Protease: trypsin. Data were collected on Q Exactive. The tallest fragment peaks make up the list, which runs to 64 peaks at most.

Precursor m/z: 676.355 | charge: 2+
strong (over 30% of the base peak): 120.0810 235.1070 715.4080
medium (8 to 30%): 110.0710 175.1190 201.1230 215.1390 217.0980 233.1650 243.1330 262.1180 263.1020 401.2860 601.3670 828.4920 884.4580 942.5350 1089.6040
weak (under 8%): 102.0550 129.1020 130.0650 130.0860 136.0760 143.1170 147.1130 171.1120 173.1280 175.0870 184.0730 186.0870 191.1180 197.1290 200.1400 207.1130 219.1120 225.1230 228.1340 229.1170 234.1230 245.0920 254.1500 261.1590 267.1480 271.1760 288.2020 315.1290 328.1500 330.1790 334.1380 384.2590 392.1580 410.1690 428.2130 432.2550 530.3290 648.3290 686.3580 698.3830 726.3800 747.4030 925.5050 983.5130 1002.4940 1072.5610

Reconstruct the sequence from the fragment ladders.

Precursor: m/z 676.355; charge: 2+; neutral mass: 1350.695 Da.

The y series is read from the C-terminus and starts from water plus a proton (19.018):
y1 175.1190: +156.1012 = R
y2 288.2020: +113.0830 = L/I
y3 401.2860: +113.0840 = L/I
y4 530.3290: +129.0430 = E
y5 601.3670: +71.0380 = A
y6 715.4080: +114.0410 = N
y7 828.4920: +113.0840 = L/I
y8 942.5350: +114.0430 = N
y9 1089.6040: +147.0690 = F
Gap from the last y ion to MH+: 262.10 = a gap that could be D + F, or M + M

For the b series, read from the N-terminus and start from a proton (1.007):
b2 263.1020: +262.0947 = a gap that could be D + F, or M + M
b3 410.1690: +147.0670 = F

The steps fix {262.0947}FNLNAELLR, where a mass stands for residues that they leave open. L is written for L/I.

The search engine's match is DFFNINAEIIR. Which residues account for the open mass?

262.0947 = DF (calculated 262.095)
Whole peptide: calculated 1350.693 Da, measured 1350.695.

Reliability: confident, 99%
Fragment matches:
imm. E	102.0550
imm. F	120.0810
y1+	175.1190
int NA	186.0870
int NI-CO	200.1400
int EI-CO	215.1390
int EI-H2O	225.1230
int NI	228.1340
int FN-CO	234.1230
a2+	235.1070
int EI	243.1330
b2-H2O+	245.0920
int FN	262.1180
b2+	263.1020
y2-NH3+	271.1760
y2+	288.2020
int NAE	315.1290
y3-NH3+	384.2590
b3-H2O+	392.1580
y3+	401.2860
b3+	410.1690
int INAE	428.2130
y4+	530.3290
y5+	601.3670
y6-NH3+	698.3830
y6+	715.4080
y7+	828.4920
y8-NH3+	925.5050
y8+	942.5350
y9+	1089.6040